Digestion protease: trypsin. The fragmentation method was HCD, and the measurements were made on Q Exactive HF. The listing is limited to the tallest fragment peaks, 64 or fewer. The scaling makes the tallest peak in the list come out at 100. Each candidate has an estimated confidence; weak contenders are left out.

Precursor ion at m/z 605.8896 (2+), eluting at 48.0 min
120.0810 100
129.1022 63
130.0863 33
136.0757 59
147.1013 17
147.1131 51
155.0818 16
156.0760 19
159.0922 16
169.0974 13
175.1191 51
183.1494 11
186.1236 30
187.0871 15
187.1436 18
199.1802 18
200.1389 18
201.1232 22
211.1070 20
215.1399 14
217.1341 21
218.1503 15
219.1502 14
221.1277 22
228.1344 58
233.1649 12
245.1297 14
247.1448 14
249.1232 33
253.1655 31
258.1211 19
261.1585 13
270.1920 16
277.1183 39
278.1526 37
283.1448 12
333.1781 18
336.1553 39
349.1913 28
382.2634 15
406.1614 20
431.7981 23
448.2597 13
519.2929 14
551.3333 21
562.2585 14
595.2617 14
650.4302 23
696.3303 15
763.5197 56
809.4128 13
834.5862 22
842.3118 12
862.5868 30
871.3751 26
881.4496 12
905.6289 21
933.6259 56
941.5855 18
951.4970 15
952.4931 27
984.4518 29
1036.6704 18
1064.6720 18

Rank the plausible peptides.
  LRPLGLLVAMK, probability 99%

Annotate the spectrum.
147.1131 = y1, 278.1526 = y2, 349.1913 = y3, 448.2597 = y4, 941.5855 = y9, 270.1920 = b2, 650.4302 = b6, 763.5197 = b7, 382.2634 = b7^2+, 862.5868 = b8, 431.7981 = b8^2+, 933.6259 = b9, 1064.6720 = b10, 129.1022 = y1-H2O, 130.0863 = y1-NH3, 253.1655 = b2-NH3, 905.6289 = a9, 1036.6704 = a10

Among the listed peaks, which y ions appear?
y1, y2, y3, y4 and y9.

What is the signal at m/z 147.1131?
For m/z 147.1131, the assignment is y1: the last residue (K), charge 1+.

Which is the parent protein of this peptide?
CD320 antigen (CD320, Q9NPF0), residues 259 to 269.

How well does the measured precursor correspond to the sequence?
Computed m/z 605.8888, giving +1.2 ppm error.